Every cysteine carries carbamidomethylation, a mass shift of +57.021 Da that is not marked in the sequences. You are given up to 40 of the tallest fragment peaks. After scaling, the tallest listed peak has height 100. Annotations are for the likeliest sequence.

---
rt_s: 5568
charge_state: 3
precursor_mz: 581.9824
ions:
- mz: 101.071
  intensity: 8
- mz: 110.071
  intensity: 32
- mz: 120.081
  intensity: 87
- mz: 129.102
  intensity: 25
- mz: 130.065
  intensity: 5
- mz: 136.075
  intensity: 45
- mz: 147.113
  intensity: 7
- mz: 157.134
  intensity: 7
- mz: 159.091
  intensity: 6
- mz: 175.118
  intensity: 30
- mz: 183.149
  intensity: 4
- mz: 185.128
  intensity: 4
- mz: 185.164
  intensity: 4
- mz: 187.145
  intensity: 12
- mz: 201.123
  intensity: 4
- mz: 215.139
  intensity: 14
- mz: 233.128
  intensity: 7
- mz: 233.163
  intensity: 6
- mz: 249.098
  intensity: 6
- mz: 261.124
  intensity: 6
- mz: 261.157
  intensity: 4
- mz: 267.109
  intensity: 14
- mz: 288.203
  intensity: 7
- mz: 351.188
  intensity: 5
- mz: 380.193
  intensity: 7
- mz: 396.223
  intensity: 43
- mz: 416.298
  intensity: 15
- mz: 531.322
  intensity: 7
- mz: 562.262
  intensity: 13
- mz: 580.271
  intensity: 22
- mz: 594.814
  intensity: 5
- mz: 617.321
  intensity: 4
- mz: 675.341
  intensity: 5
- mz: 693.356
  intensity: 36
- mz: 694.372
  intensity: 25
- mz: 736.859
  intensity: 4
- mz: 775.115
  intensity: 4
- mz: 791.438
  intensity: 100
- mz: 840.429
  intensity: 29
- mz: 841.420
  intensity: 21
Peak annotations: y1 +R 175.118; y3 +LK 416.298; y4 +D 531.322; y6 +PY 791.438; y6++ 396.223; b2 +EH 267.109; b3 +L 380.193; b5 +EA 580.271; b6 +L 693.356; b7 +F 840.429; b2-H2O 249.098; b5-H2O 562.262; b6-H2O 675.341; internal-AL-CO 157.134; internal-AL 185.128; internal-PY-CO 233.128; internal-PY 261.124; H immonium 110.071; F immonium 120.081; Y immonium 136.075
Peptide: EHLEALFLPYDLKR, probability 99%
Modified residues: none
Formula: C82H126N20O22
Matched intensity: 74%
Backbone bonds with an ion: 9 of 13
Protein match: RNA cytidine acetyltransferase (Nat10, Q8K224)
Location: 811-824
Neutral mass: 1742.925 Da
Residues the ladder does not order: E1-H2, E4-A5, P9-Y10, L12-K13

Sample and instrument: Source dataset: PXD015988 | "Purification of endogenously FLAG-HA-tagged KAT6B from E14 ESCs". The sample comes from Mus musculus. Sample conditions: strain: E14 embryonic stem cells; material: nuclear extract; genotype: endogenous N-terminal FLAG-HA-tagged Kat6b; treatment: FLAG affinity purification, bait KAT6B; extract: anti-FLAG pull-down eluate, in-gel trypsin digest. Digestion protease: trypsin. Precursors were fragmented using HCD; instrument: Orbitrap Fusion Lumos.